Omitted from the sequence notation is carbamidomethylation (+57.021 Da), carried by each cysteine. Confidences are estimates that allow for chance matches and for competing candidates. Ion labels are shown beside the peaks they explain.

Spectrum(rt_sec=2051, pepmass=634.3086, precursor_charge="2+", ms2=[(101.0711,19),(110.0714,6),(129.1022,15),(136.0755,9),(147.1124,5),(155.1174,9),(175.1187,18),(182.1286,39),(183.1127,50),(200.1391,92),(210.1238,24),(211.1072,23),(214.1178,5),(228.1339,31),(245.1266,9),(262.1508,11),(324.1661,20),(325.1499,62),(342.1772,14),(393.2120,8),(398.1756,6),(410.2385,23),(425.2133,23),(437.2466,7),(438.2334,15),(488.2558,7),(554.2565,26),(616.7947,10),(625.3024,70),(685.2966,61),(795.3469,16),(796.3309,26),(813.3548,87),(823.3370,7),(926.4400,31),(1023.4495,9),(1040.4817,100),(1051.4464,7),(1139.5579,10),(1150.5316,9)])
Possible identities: unidentified
Measured neutral mass: 1266.603 Da

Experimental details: Protease used: trypsin. The peptides were measured on Q Exactive HF.